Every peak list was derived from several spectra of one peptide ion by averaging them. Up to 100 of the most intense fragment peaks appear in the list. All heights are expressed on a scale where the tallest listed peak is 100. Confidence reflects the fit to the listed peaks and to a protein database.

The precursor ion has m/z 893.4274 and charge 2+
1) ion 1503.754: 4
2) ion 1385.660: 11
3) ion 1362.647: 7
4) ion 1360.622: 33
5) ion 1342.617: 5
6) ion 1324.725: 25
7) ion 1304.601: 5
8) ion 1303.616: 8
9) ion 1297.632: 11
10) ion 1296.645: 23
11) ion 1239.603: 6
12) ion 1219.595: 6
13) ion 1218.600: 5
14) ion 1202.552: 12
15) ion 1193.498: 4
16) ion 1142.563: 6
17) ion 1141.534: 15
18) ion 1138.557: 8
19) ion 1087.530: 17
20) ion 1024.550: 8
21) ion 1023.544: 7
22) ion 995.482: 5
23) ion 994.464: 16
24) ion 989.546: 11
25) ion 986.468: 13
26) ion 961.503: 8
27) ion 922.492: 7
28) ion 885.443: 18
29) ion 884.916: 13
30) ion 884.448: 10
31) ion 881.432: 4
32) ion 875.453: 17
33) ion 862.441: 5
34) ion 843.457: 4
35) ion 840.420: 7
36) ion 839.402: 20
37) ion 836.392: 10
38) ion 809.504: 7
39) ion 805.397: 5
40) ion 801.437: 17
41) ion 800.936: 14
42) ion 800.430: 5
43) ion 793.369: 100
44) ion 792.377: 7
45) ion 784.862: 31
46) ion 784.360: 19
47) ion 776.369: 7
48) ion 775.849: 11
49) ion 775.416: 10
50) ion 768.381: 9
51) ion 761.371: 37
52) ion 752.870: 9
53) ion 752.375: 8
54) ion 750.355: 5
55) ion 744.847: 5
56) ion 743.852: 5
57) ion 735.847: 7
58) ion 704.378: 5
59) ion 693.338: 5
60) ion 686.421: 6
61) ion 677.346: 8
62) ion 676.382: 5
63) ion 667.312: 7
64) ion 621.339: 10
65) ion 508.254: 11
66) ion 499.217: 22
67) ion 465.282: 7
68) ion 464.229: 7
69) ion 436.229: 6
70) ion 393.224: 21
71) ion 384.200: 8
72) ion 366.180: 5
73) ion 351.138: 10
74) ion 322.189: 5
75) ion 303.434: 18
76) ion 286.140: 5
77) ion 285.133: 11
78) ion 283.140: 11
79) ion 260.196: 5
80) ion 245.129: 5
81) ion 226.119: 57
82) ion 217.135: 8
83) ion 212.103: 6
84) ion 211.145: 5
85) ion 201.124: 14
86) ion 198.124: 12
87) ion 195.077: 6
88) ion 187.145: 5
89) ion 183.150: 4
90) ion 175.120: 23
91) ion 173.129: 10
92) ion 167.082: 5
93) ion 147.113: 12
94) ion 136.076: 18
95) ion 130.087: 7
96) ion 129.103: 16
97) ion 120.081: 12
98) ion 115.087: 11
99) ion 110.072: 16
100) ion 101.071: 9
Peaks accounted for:
ion	m/z
immonium Q	101.071
immonium F	120.081
a2	173.129
y1	175.120
b2	201.124
int. PQG	283.140
y2	322.189
y3	393.224
int. PQGTD	499.217
y4	508.254
y5	621.339
y6-CH4SO	704.378
y13-H2O++	735.847
y13++	744.847
y6-H2O	750.355
y14-CH4SO++	761.371
y6	768.381
y7-CH4SO	775.416
y14-H2O++	784.360
y14-NH3++	784.862
y14++	793.369
y7	839.402
y7 iso1	840.420
precursor-NH3++	884.916
y8-CH4SO	922.492
y8	986.468
y9	1087.530
y10-CH4SO	1138.557
y10	1202.552
y11-CH4SO	1239.603
y11	1303.616
y11 iso1	1304.601
y12-H2O	1342.617
y12	1360.622
Candidate sequences:
* LSPQGTDTFAM[Oxidation]LDAFR [0.99]
PTMs: oxidation on M11 | Matched intensity: 45% | Bonds covered: 14 of 15 | Source protein: Ubiquinone biosynthesis protein UbiV (ubiV, P45475) | Location: 246-261 | Species: Escherichia coli

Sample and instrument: The sample was obtained from Escherichia coli. The experiment used HCD for fragmentation.